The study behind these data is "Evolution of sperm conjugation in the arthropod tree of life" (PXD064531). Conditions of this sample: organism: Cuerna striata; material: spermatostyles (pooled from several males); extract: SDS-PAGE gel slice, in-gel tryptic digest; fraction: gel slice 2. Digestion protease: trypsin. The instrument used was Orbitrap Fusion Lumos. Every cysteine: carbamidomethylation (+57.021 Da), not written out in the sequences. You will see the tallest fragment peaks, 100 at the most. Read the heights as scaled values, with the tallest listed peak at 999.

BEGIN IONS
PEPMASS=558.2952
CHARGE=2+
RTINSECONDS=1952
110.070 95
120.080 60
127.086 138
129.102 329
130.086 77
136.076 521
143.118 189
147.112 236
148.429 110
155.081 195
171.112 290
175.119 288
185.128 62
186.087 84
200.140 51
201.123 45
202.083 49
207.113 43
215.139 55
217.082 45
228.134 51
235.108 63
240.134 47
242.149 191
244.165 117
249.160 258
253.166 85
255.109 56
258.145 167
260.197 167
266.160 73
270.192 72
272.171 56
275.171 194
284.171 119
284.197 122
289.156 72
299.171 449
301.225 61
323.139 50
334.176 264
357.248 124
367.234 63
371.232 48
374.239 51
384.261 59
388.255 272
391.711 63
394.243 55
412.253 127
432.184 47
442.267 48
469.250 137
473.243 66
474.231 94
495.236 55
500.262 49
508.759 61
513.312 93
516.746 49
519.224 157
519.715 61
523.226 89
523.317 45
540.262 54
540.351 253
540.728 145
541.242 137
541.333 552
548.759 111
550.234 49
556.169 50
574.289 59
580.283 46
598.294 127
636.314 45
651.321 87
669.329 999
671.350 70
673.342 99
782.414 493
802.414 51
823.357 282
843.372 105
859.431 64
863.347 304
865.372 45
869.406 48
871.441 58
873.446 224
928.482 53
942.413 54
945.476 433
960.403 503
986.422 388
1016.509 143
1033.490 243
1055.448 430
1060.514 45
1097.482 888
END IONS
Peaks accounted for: 669.329 (y6); 136.076 (immonium Y); 782.414 (y7); 945.476 (y8); 129.102 (y1-H2O); 171.112 (b2); 334.176 (b3); 147.112 (y1); 143.118 (a2); 1016.509 (y9); 469.250 (y4); 598.294 (y5); 284.171 (y2); 110.070 (immonium H); 651.321 (y6-H2O); 130.086 (y1-NH3); 266.160 (y2-H2O); 473.243 (y8^2+); 391.711 (y7^2+); 508.759 (y9^2+); 580.283 (y5-H2O)
Best hit: VAYIAEGQHK
Probability: 99%
Alternatives: none found
Calculated mass: 1114.5771 Da
Share of listed intensity explained: 32%
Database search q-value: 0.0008
From protein: KOW domain-containing protein (g.12911, A0A1B6GK50)
Neutral mass: 1114.576 Da